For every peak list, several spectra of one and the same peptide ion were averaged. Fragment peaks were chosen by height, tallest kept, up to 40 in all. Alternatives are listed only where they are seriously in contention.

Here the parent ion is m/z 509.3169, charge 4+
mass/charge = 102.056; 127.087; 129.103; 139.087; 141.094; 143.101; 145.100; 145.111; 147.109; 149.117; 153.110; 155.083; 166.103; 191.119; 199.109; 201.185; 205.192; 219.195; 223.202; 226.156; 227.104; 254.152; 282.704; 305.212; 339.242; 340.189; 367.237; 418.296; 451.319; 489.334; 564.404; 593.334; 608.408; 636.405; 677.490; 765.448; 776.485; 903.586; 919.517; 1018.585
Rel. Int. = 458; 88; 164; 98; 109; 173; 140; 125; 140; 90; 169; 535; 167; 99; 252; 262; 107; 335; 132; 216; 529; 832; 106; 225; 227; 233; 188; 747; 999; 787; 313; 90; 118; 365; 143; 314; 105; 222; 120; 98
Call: (itraq8)-LAFEPGVIPELLK(itraq8)
Probability: 99%
PTMs: an iTRAQ 8-plex tag on the N-terminus and an iTRAQ 8-plex tag on K13; Formula: C83[13C]14H160N20[15N]2O24; Explained intensity: 75%; Cleavages seen: 10 of 12; Source protein: Histidine biosynthesis bifunctional protein HisB (hisB, P06987); Position in protein: 30-42; Order not shown by the fragments: P5-G6, P9-E10
Peak labels:
ion	m/z
y1	451.319
y2	564.404
y2++	282.704
y3	677.490
y3++	339.242
y5	903.586
b1	418.296
b2	489.334
b3	636.405
b4	765.448
b6	919.517
b7	1018.585
a3	608.408
internal PG-CO	127.087
internal PG	155.083
internal EP-CO	199.109
internal EP	227.104
internal PGV	254.152
internal IPE	340.189
internal PGVI	367.237
internal PGVIPE	593.334
immonium E	102.056
tag ion	305.212

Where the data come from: In terms of species, the sample is from Escherichia coli. Precursors were fragmented using HCD.